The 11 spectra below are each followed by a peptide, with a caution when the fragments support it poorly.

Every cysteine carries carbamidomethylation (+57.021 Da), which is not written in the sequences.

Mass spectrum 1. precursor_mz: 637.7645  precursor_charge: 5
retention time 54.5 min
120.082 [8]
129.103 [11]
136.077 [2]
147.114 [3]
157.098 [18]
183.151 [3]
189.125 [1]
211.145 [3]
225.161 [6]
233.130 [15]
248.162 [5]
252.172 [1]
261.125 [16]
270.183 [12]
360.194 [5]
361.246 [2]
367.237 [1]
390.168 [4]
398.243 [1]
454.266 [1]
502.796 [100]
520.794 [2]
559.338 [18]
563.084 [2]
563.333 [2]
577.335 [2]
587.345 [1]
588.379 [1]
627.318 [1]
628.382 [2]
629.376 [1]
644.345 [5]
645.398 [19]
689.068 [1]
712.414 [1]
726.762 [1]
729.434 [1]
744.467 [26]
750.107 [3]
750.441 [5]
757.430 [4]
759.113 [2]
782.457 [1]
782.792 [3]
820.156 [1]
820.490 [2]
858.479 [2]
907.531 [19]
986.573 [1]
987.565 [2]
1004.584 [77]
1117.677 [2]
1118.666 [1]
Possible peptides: {"RQPAGPKPAHIVSGTEKPVLLAPIPYEFVA isolated at M+2": "45%"}
Observed mass: 3183.786 Da (M+2 peak)
Ion assignments: F immonium (120.082), b22+++ isotope (750.441), b22+++ (750.107), b23+++ isotope (782.792), b24+++ isotope (820.490), b10++ (520.794), Y immonium (136.077), b11++ (577.335), y2 (189.125), b23+++ (782.457), b24+++ (820.156)

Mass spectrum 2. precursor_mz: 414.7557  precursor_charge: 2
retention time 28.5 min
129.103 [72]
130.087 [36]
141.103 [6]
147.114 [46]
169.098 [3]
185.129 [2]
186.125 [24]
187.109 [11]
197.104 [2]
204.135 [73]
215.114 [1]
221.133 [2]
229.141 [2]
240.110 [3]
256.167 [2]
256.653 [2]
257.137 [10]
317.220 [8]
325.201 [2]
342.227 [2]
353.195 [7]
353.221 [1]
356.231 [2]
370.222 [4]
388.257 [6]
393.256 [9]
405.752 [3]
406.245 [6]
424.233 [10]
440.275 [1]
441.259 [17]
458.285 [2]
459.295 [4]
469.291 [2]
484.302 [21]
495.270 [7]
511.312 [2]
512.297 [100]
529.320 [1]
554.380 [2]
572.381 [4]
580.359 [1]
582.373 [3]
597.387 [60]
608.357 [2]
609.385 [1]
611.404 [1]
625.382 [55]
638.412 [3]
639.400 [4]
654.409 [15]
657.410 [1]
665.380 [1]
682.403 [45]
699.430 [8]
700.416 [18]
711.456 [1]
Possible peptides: {"(+43.01)-GRLAALGK": "90%"}
Bond coverage: 6 of 7
From protein: 60S ribosomal protein L26 (LOC113505833, A0A7E5WUF4)
Residues: 125-132
Observed mass: 827.497 Da
Residues the ladder does not order: G1-R2
Ion assignments: b5 (512.297), y2 (204.135), y1-H2O (129.103), a6 (597.387), b6 (625.382), y1 (147.114), b7 (682.403), y1-NH3 (130.087), y2-H2O (186.125), a5 (484.302), b4 (441.259), a7 (654.409), y2-NH3 (187.109), b4-NH3 (424.233), b2 (257.137), y3 (317.220), b5-NH3 (495.270), b3-NH3 (353.195), parent-NH3++ (406.245), y4 (388.257), b3 (370.222), y5 (459.295), y6 (572.381), b2-NH3 (240.110), parent-H2O++ (405.752), b6-NH3 (608.357), a3 (342.227), LA internal (185.129), b4++ (221.133), y7-NH3++ (356.231), a2 (229.141), LAA internal (256.167), b5++ (256.653), y7-NH3 (711.456), b7-NH3 (665.380)

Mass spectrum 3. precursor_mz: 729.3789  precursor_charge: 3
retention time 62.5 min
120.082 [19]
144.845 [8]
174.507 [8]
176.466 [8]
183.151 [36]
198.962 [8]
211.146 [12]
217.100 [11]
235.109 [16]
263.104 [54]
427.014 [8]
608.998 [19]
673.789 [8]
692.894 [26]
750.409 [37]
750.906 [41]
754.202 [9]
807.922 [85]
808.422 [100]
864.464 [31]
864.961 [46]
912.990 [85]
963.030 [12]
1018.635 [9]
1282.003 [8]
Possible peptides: {"FDVPIN(+0.98)DIERWTNLLPSR": "90%"}
Bond coverage: 6 of 17
From protein: 40S ribosomal protein S15Aa (LOC113507148, A0A7E5WY71)
Residues: 79-96
Observed mass: 2185.115 Da
Residues the ladder does not order: F1-D2, I8-R18
Ion assignments: y13++ isotope (808.422), y13++ (807.922), y15++ (912.990), b2 (263.104), y14++ isotope (864.961), y12++ isotope (750.906), y12++ (750.409), PI-CO internal (183.151), y14++ (864.464), y11++ (692.894), y15+++ (608.998), F immonium (120.082), a2 (235.109), PI internal (211.146)

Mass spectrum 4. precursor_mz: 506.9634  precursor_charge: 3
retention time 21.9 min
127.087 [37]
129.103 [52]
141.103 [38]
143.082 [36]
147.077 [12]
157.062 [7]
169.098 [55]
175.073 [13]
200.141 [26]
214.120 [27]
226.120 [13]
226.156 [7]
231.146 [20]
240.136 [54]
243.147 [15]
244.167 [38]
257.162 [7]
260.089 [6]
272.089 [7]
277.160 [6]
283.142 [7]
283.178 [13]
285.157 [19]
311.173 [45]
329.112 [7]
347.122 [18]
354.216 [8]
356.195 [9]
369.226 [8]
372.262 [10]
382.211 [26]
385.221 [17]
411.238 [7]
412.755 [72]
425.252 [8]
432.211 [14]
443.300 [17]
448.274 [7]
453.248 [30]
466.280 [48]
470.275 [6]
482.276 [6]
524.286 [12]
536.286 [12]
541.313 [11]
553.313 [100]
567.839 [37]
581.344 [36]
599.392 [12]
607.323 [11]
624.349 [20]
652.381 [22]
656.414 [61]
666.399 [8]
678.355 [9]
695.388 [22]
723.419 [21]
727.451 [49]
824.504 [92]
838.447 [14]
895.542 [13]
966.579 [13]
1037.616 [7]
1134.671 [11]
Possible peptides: {"(+43.01)-AAAKPAAAPAGGVAKPK": "55%", "AAAK(+43.01)PAAAPAGGVAKPK": "30%"}
From protein: Large ribosomal subunit protein eL6 (LOC113503104, A0A7E5WJ27)
Residues: 8-24
Observed mass: 1517.868 Da
Ion assignments for the leading candidate: b6 (553.313), y9 (824.504), y9++ (412.755), y7 (656.414), PA internal (169.098), PAA internal (240.136), y1-H2O (129.103), y8 (727.451), PAAA internal (311.173), PA-CO internal (141.103), y2 (244.167), y13++ (567.839), AA internal (143.082), PAGGVA internal (453.248), AAA internal (214.120), AK internal (200.141), PAGGV internal (382.211), b8 (695.388), b7 (624.349), AGGV internal (285.157), y4 (443.300), b4 (385.221), y11 (966.579), PAG internal (226.120), y10 (895.542), b6-NH3 (536.286), y6 (599.392), b7-NH3 (607.323), y13 (1134.671), y3 (372.262), b8-NH3 (678.355), y2-H2O (226.156), y10++ (448.274), PAGG internal (283.142), y12 (1037.616), b5 (482.276), b6++ (277.160)

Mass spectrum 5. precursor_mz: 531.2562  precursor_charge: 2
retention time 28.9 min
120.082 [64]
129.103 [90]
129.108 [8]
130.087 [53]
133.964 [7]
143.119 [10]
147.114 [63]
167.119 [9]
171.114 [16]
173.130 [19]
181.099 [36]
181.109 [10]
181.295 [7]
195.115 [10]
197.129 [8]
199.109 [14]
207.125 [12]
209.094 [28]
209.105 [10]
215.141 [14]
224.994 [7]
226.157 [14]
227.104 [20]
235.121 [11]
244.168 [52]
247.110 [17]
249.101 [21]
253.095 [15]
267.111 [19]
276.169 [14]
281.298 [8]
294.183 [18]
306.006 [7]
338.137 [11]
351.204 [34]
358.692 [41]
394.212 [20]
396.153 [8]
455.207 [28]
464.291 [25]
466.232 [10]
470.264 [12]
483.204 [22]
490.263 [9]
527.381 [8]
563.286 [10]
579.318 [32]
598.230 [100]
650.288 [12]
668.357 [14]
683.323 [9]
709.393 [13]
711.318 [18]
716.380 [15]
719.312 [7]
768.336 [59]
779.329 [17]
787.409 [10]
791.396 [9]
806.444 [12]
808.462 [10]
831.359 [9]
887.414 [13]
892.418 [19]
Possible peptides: {"(-18.01)-EYAHDIGFK": "75%"}
Observed mass: 1060.498 Da
Ion assignments: b5 (598.230), y1-H2O (129.103), F immonium (120.082), y1 (147.114), b7 (768.336), y1-NH3 (130.087), y6++ (358.692), y3 (351.204), y5 (579.318), a4 (455.207), y4 (464.291), b4 (483.204), y7++ (394.212), b6 (711.318), y2 (294.183), a2 (247.110), IG internal (171.114), y6 (716.380), HD internal (253.095), AH-CO internal (181.109), AH internal (209.105), IG-CO internal (143.119), y7 (787.409), a6 (683.323)

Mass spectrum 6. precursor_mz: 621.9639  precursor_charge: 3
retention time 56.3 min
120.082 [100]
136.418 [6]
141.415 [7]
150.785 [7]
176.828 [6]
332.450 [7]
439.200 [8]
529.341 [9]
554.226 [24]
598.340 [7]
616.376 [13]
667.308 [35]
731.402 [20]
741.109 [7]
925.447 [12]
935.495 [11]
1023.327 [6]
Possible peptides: {"HN(+0.98)SVDIFDGFDSPLTAK": "85%"}
Bond coverage: 7 of 16
From protein: Kinesin-like protein KIF20B isoform X1 (LOC113499871, A0A7E5W7P1)
Residues: 1154-1170
Observed mass: 1862.870 Da
Residues the ladder does not order: H1-V4, F7-D8, G9-F10, P13-K17
Ion assignments: F immonium (120.082), b6 (667.308), b5 (554.226), y7 (731.402), y6 (616.376), y9 (935.495), y5 (529.341), b4 (439.200)

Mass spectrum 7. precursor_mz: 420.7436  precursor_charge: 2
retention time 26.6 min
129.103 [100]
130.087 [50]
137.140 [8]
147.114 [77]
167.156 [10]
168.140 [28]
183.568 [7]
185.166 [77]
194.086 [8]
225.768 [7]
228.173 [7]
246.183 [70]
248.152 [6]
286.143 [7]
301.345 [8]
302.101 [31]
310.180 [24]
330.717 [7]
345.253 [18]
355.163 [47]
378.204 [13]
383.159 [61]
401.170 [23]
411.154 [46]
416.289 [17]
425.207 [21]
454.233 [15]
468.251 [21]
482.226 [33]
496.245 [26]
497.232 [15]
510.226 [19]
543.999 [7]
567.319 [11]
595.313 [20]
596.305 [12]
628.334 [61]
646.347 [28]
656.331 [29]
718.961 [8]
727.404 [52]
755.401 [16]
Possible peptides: {"LVD(-18.01)DAVVK": "65%", "LVDD(-18.01)AVVK": "20%"}
From protein: Large ribosomal subunit protein eL6 (LOC113503104, A0A7E5WJ27)
Residues: 233-240
Observed mass: 839.473 Da
Ion assignments for the leading candidate: y1-H2O (129.103), a2 (185.166), y1 (147.114), y2 (246.183), VD(-18.01)DA internal (383.159), y6 (628.334), y7 (727.404), y1-NH3 (130.087), b5 (496.245), b3 (310.180), a5 (468.251), b4 (425.207), b6 (595.313), y3 (345.253), y4 (416.289), a6 (567.319), y2-H2O (228.173), DAV internal (286.143)

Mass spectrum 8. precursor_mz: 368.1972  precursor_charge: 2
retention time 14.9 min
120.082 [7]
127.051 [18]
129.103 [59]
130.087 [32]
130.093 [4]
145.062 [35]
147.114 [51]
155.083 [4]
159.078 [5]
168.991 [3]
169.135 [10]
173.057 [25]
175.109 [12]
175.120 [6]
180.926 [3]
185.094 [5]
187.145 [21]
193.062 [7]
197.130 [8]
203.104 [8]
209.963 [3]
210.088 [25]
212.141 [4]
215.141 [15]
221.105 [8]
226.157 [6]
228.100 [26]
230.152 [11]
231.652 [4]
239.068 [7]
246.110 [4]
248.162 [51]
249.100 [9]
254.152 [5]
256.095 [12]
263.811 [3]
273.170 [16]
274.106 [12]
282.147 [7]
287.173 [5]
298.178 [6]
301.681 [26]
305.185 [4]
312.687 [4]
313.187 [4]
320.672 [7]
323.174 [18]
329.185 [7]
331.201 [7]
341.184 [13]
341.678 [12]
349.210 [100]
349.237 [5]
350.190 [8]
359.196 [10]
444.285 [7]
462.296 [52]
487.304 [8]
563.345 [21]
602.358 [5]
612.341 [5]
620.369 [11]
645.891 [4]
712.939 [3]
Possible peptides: {"DGTITTK": "99%"}
Bond coverage: 6 of 6
From protein: Calmodulin isoform X1 (LOC113505800, A0A7E5WVW2)
Residues: 29-35
Observed mass: 734.380 Da
Residues the ladder does not order: none
Ion assignments: y3 (349.210), y1-H2O (129.103), y4 (462.296), y1 (147.114), y2 (248.162), a2 (145.062), y1-NH3 (130.087), y6-H2O++ (301.681), b2 (173.057), y5 (563.345), TI-CO internal (187.145), y5-H2O++ (273.170), TI internal (215.141), b3-H2O (256.095), b3 (274.106), TT-CO internal (175.109), y6 (620.369), y2-H2O (230.152), parent-H2O++ (359.196), TT internal (203.104), TI-H2O internal (197.130), y4-H2O (444.285), y3-H2O (331.201), TT-H2O internal (185.094), GT internal (159.078), y6-H2O (602.358), y4++ (231.652), a3 (246.110)

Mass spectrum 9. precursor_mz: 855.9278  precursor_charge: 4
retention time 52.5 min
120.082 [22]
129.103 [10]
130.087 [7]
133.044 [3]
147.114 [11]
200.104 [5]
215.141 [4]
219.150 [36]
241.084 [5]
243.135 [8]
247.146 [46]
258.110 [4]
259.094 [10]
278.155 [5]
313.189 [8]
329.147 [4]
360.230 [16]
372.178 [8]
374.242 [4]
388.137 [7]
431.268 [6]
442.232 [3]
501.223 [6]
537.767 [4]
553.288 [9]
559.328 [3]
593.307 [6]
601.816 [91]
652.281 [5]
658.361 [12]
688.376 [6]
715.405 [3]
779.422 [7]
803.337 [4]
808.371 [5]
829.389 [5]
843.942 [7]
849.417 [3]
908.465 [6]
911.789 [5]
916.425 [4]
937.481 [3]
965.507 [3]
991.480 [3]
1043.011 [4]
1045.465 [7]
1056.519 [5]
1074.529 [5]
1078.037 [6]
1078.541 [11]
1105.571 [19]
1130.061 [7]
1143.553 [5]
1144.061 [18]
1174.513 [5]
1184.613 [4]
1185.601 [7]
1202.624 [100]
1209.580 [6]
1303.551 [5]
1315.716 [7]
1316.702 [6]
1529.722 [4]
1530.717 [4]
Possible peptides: {"VFLAQEPSKNDCTLEEELLPPAYREDVQK isolated at M+2": "98%"}
Bond coverage: 14 of 28
From protein: Small ribosomal subunit protein bS6m (LOC113508382, A0A7E5X3F1)
Residues: 93-121
Observed mass: 3419.682 Da (M+2 peak)
Residues the ladder does not order: V1-F2, P7-L14, E17-L18, P21-A22, Y23-D26, V27-Q28
Ion assignments: y10 (1202.624), y10++ (601.816), b2 (247.146), a2 (219.150), F immonium (120.082), y9 (1105.571), y19-H2O++ (1144.061), b3 (360.230), y11++ (658.361), y1 (147.114), y1-H2O (129.103), EE internal (259.094), y9++ (553.288), LEE internal (372.178), LAQ internal (313.189), LE internal (243.135), y11 (1315.716), y1-NH3 (130.087), y13++ (779.422), y14++ (843.942), EEE internal (388.137), y10-NH3 (1185.601), y10-NH3++ (593.307), b6 (688.376), y15++ (908.465), b4 (431.268), LEEE internal (501.223), AQ internal (200.104), EE-H2O internal (241.084), QE internal (258.110), y3 (374.242), y10-H2O (1184.613), TL internal (215.141), AQE internal (329.147), C(cam) immonium (133.044), LAQE internal (442.232), b5 (559.328), y7 (937.481)

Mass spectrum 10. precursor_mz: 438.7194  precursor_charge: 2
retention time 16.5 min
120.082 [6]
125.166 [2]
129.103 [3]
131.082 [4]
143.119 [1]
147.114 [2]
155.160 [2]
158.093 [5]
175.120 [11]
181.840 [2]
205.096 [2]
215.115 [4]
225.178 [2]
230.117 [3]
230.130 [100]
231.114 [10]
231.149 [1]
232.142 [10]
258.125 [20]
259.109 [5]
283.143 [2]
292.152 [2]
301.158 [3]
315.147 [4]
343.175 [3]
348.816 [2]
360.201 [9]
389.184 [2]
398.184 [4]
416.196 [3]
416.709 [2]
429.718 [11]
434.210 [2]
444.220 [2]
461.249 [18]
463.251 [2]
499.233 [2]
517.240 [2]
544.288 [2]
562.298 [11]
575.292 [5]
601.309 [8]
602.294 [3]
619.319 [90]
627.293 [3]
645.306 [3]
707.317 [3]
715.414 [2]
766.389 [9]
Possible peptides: unidentified
Observed mass: 875.424 Da

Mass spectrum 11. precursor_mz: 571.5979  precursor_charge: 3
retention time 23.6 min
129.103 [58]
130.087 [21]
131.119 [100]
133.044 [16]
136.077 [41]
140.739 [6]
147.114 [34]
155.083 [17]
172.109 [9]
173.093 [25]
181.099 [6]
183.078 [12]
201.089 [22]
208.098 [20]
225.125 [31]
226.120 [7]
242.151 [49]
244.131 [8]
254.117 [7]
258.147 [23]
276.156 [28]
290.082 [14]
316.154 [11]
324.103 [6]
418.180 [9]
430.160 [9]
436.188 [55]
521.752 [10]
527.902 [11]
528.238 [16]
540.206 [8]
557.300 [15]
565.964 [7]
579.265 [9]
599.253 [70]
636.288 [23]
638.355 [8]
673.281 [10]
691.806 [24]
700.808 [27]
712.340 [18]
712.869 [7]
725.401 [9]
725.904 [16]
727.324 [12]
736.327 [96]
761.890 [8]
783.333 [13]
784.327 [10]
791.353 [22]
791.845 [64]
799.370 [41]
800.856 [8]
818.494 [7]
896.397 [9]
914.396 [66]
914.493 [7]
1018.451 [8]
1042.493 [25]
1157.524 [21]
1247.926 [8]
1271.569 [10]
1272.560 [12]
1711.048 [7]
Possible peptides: {"LQAENDKN(+0.98)SLYCEK": "99%"}
Bond coverage: 12 of 13
From protein: Ankyrin repeat domain-containing protein 17 isoform X1 (LOC113496677, A0A7E5VUF2)
Residues: 1677-1690
Observed mass: 1711.772 Da
Residues the ladder does not order: L1-Q2
Ion assignments: y12++ (736.327), y4 (599.253), y7 (914.396), y13-NH3++ (791.845), y1-H2O (129.103), y3 (436.188), b2 (242.151), Y immonium (136.077), y6 (799.370), y1 (147.114), b2-NH3 (225.125), y2 (276.156), y11++ (700.808), AE-CO internal (173.093), y8 (1042.493), y11-H2O++ (691.806), y2-H2O (258.147), y10++ (636.288), y13-H2O++ (791.353), AE internal (201.089), y1-NH3 (130.087), y9 (1157.524), y5 (712.340), C(cam) immonium (133.044), CE internal (290.082), y12-H2O++ (727.324), AE-H2O internal (183.078), N(+0.98)SL internal (316.154), y8++ (521.752), y10 (1271.569), AEND internal (430.160), y7-H2O (896.397), y9++ (579.265), y3-H2O (418.180), DK internal (244.131), YC internal (324.103)

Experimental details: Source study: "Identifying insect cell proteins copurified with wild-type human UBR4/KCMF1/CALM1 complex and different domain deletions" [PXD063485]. Species sampled: Trichoplusia ni. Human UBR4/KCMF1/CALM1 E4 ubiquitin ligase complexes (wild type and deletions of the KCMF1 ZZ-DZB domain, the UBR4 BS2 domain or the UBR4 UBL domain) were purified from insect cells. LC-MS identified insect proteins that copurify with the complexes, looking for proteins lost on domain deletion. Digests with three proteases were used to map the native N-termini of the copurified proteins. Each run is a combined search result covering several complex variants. Digestion protease: trypsin. Instrument and fragmentation method: Orbitrap Exploris 480, HCD.